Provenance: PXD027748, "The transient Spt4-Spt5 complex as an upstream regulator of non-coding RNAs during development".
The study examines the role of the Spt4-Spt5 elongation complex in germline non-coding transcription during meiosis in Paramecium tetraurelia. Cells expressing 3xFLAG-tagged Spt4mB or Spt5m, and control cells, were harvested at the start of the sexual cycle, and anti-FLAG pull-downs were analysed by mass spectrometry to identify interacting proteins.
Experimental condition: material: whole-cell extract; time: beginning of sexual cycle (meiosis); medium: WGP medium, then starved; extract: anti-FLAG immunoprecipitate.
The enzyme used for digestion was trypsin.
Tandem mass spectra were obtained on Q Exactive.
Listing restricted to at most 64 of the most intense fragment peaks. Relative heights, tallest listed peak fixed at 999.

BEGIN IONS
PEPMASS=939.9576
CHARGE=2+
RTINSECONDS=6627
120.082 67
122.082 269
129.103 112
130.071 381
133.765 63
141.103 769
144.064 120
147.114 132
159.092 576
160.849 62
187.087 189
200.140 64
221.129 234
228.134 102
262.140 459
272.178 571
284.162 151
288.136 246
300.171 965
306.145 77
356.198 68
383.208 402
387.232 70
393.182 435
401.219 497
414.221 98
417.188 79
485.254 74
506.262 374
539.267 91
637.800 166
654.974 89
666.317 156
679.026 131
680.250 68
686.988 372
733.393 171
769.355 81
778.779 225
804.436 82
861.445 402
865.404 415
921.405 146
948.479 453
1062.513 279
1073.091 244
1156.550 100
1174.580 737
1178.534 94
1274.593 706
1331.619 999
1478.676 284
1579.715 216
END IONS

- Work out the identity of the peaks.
  F immonium (120.082); y1-H2O (129.103); y1 (147.114); W immonium (159.092); internal-NI-CO (200.140); internal-NI (228.134); y2 (262.140); a2 (272.178); internal-WT (288.136); b2 (300.171); internal-TFG (306.145); b3-H2O (383.208); y3 (393.182); b3 (401.219); y4 (506.262); y12^2 (637.800); y13^2 (666.317); y6 (733.393); y7 (804.436); y8 (861.445); y9 (948.479); y10 (1062.513); y12 (1274.593); y13 (1331.619); y14 (1478.676); y15 (1579.715)

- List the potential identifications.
  IWTFGPDNSGANILMDK [0.99]

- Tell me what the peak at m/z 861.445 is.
  The signal at m/z 861.445 corresponds to y8, namely the last 8 residues (GANILMDK), charge 1+.

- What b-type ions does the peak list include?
  b2 and b3.